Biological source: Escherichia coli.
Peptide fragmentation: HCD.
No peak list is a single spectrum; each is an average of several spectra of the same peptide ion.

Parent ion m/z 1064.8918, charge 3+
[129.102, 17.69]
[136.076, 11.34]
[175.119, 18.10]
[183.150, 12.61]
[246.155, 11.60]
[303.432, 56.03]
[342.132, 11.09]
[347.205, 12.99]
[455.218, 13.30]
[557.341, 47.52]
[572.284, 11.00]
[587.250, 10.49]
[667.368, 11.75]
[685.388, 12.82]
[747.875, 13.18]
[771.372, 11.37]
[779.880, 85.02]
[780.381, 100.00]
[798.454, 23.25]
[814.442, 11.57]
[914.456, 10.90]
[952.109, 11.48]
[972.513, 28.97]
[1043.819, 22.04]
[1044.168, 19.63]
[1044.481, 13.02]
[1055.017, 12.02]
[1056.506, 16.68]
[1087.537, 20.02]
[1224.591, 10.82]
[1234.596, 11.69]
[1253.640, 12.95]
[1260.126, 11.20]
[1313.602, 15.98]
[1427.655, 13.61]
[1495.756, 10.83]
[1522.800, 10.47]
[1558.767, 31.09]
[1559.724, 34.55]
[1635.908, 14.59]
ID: LLKEWQPDEIIVGLPLNM[Oxidation]DGTEQPLTAR
Match confidence: probable
Chemical formula: C142H230N36O45S
Bond coverage: 11 of 27
Residues whose order the peaks leave open: L1-Q6, P7-I11, V12-L14, P15-M18, G20-T21, P24-L25
Marked peaks: {"175.119": "y1", "246.155": "y2", "342.132": "internal PDE", "347.205": "y3", "455.218": "internal PDEI", "557.341": "y5", "572.284": "internal KEWQ", "587.250": "internal PLNM[Oxidation]D", "667.368": "internal PDEIIV", "685.388": "y6", "747.875": "y14-CH4SO²⁺", "771.372": "y14-NH3²⁺", "779.880": "y14²⁺", "780.381": "y14²⁺ M+1", "798.454": "b6", "814.442": "y7", "914.456": "y17²⁺", "972.513": "y9", "1087.537": "y10", "1253.640": "y23-NH3²⁺", "1558.767": "y14"}